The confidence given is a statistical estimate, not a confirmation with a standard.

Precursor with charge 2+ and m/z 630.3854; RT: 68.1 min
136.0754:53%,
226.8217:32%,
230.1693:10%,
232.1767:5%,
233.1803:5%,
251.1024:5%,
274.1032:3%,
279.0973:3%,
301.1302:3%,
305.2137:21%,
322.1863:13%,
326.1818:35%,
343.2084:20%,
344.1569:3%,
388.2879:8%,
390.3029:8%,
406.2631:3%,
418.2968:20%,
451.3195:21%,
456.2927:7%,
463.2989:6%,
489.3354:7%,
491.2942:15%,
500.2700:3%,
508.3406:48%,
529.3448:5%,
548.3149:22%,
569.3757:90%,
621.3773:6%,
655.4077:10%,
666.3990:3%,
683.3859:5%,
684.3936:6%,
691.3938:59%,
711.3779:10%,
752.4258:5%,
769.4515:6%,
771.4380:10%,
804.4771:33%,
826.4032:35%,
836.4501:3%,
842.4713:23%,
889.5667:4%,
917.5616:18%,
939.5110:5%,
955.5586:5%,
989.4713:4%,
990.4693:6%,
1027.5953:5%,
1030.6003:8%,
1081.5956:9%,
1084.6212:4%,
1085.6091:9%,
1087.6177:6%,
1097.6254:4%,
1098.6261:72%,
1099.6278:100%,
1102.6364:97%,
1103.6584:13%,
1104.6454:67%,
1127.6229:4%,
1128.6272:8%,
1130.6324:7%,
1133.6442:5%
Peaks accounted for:
343.2084	y3
456.2927	y4
569.3757	y5
771.4380	y7
842.4713	y8
418.2968	b1
489.3354	b2
691.3938	b4
804.4771	b5
917.5616	b6
326.1818	y3-NH3
666.3990	y6-H2O
390.3029	a1
889.5667	a6
621.3773	precursor-H2O^2
274.1032	internal-ASD
305.2137	tag ion
ID: (+304.21)-IASDLLPAR 99%
Matched intensity: 32%
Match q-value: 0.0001
Protein: Adenine deaminase (ade, Q6MJY0)
Residues: 11-19
Species: Bdellovibrio bacteriovorus
Precursor neutral mass: 1258.756 Da
Residues whose order the peaks leave open: S3-D4, P7-R9
Probable second peptide in the scan: (+304.21)-WGYDYTGNADNNANFGK(+304.21) (4+), giving y1 451.3195, y2 508.3406, b2 548.3149, y3 655.4077, b3 711.3779, y4 769.4515, b4 826.4032, b5 989.4713

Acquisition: Species sampled: Bdellovibrio bacteriovorus HD100. Sample details: strain: HD100 and K-12 MG1655; material: cell pellet; genotype: wild type; medium: Ca/HEPES buffer. The protease used was trypsin. Tandem mass spectra were obtained on Orbitrap Fusion Lumos.